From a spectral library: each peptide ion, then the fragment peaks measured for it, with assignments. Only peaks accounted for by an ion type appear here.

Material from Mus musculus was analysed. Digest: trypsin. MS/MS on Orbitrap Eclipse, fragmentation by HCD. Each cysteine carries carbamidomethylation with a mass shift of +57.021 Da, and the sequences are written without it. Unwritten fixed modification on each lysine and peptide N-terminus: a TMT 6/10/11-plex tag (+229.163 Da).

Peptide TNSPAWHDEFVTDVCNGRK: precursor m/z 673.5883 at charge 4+
110.071 999 imm H
120.081 175 imm F
159.092 787 imm W
217.082 75 int. TD
230.170 618 cleaved tag
245.077 223 int. DE
253.093 336 int. HD
324.145 68 int. WH
331.218 126 b(1)
364.125 125 int. HDE-H2O
376.275 380 y(1)
382.135 93 int. HDE
392.145 96 int. DEF
445.260 215 b(2)
481.773 425 y(6)++
504.297 219 a(3)
514.281 141 b(3)-H2O
532.292 566 b(3)
539.287 62 y(7)++
569.777 157 b(8)++
572.371 85 y(3)-NH3
589.810 124 y(8)++
629.345 67 b(4)
634.299 110 b(9)++
639.345 144 y(9)++
686.414 83 y(4)-NH3
700.382 970 b(5)
712.879 170 y(10)++
777.399 166 y(11)++
834.913 241 y(12)++
846.444 101 y(5)-NH3
858.465 398 a(6)
863.471 73 y(5)
886.460 314 b(6)
962.538 115 y(6)
1077.565 72 y(7)
1161.586 74 y(8)-NH3
1178.611 173 y(8)
ID confidence: 99%

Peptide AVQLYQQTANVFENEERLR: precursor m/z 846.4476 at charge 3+
120.081 113 imm F
136.076 563 imm Y
158.092 47 y(1)-NH3
175.119 277 y(1)
186.087 47 int. AN
214.155 43 int. QL-CO
222.656 70 y(3)++
228.134 94 int. VQ
230.170 424 cleaved tag
242.150 44 int. QL
244.093 41 int. EN
257.124 61 int. QQ
273.212 184 a(1)
287.135 52 int. TAN
287.177 60 y(4)++
288.203 105 y(2)
292.129 114 int. YQ
301.207 362 b(1)
372.281 115 a(2)
400.276 413 b(2)
408.720 46 y(6)++
427.277 61 y(3)-NH3
444.304 55 y(3)
500.340 94 a(3)
528.334 999 b(3)
556.320 61 y(4)-NH3
573.347 41 y(4)
613.424 146 a(4)
641.418 859 b(4)
776.486 77 a(5)
799.406 103 y(6)-NH3
804.482 408 b(5)
816.432 46 y(6)
928.449 71 y(7)-NH3
932.540 196 b(6)
1060.598 44 b(7)
1075.516 140 y(8)-NH3
1092.542 67 y(8)
1174.585 44 y(9)-NH3
1175.586 49 y(9)-NH3 isotope
1288.626 66 y(10)-NH3
1359.664 57 y(11)-NH3
1360.665 58 y(11)-NH3 isotope
1460.713 45 y(12)-NH3
1461.713 47 y(12)-NH3 isotope
ID confidence: 99%

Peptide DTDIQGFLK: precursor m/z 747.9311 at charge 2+
120.081 53 imm F
230.170 681 cleaved tag
242.150 19 int. IQ
333.155 21 int. QGF
345.197 258 b(1)
376.275 383 y(1)
418.249 74 a(2)
446.244 74 b(2)
489.359 168 y(2)
543.260 37 b(3)-H2O
561.271 999 b(3)
636.428 81 y(3)
646.360 55 a(4)
674.355 187 b(4)
693.449 231 y(4)
738.926 32 parent-H2O++
774.419 57 a(5)
802.414 202 b(5)
804.481 64 y(5)-NH3
821.507 131 y(5)
859.435 202 b(6)
934.591 132 y(6)
978.508 153 a(7)
1006.503 188 b(7)
1049.617 29 y(7)
1091.592 28 a(8)
1119.587 69 b(8)
1150.665 62 y(8)
ID confidence: 99%

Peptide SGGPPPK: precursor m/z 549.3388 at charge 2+
212.103 44 int. GGP
230.170 999 cleaved tag
289.207 184 a(1)
317.202 308 b(1)
346.229 51 a(2)
374.223 192 b(2)
376.275 341 y(1)
403.250 192 a(3)
431.245 846 b(3)
473.328 373 y(2)
500.303 55 a(4)
528.298 291 b(4)
540.333 59 parent-H2O++
570.381 486 y(3)
597.355 60 a(5)
625.351 43 b(5)
667.434 389 y(4)
724.456 117 y(5)
781.477 139 y(6)
ID confidence: 99%

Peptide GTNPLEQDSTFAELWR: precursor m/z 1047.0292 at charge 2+
120.081 197 imm F
158.092 79 y(1)-NH3
159.092 179 imm W
175.119 407 y(1)
230.170 999 cleaved tag
259.197 69 a(1)
287.191 159 b(1)
340.187 101 int. PLE
344.171 143 y(2)-NH3
360.244 181 a(2)
388.239 224 b(2)
457.258 79 y(3)-NH3
474.285 322 y(3)
502.282 556 b(3)
583.272 65 int. PLEQD
599.334 115 b(4)
684.423 125 a(5)
712.418 164 b(5)
813.466 54 a(6)
841.460 142 b(6)
969.519 56 b(7)
1009.508 246 y(8)
1084.545 68 b(8)
1085.547 86 b(8) isotope
ID confidence: 99%

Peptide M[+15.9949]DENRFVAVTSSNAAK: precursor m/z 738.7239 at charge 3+
120.081 213 imm F
230.170 999 cleaved tag
376.276 478 y(1)
428.235 344 b(2)-CH4SO
447.313 342 y(2)
518.350 217 y(3)
557.277 159 b(3)-CH4SO
632.393 121 y(4)
671.321 61 b(4)-CH4SO
717.390 116 parent-CH4SO+++
717.726 251 parent-CH4SO+++ isotope
719.425 143 y(5)
806.457 176 y(6)
861.971 63 y(14)++
862.472 78 y(14)++ isotope
874.393 65 b(5)-NH3
907.505 211 y(7)
1006.572 66 y(8)
1077.610 94 y(9)
ID confidence: 99%